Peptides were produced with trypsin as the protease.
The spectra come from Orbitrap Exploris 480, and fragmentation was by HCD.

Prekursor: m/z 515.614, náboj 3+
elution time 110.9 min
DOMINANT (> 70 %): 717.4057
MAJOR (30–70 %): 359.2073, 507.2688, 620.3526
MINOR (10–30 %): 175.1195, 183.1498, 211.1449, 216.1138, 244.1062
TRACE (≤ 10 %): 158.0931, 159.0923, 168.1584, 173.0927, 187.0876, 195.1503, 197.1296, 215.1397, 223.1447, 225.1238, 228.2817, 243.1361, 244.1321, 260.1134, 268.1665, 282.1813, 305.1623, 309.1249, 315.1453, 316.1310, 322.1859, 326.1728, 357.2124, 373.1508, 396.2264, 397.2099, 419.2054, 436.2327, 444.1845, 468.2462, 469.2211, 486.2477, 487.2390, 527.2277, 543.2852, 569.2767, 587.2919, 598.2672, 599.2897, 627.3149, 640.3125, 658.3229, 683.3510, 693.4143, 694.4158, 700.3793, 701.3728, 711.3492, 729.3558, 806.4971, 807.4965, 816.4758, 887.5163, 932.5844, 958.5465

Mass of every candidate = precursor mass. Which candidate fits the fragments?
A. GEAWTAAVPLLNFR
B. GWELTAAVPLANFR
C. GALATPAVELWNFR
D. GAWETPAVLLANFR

B: GWELTAAVPLANFR. Ion types: b and y; matched: 4 for A, 15 for B, 3 for C and 7 for D.

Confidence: 99%
Marked peaks: y(1)-NH3 = 158.0931; immonium W = 159.0923; int TA = 173.0927; y(1) = 175.1195; int PL-CO = 183.1498; int VP = 197.1296; int PL = 211.1449; int LT = 215.1397; a(2) = 216.1138; int EL-H2O = 225.1238; int EL = 243.1361; b(2) = 244.1062; int TAA = 244.1321; int AVP = 268.1665; int PLA = 282.1813; y(2)-NH3 = 305.1623; int WE = 316.1310; y(2) = 322.1859; int LTAA = 357.2124; y(6) 2+ = 359.2073; b(3) = 373.1508; int PLAN = 396.2264; y(3)-NH3 = 419.2054; y(3) = 436.2327; y(4) = 507.2688; b(5)-H2O = 569.2767; b(5) = 587.2919; y(5) = 620.3526; b(6)-H2O = 640.3125; b(6) = 658.3229; y(6)-NH3 = 700.3793; b(7)-H2O = 711.3492; y(6) = 717.4057; b(7) = 729.3558; y(7) = 816.4758; y(8) = 887.5163; y(9) = 958.5465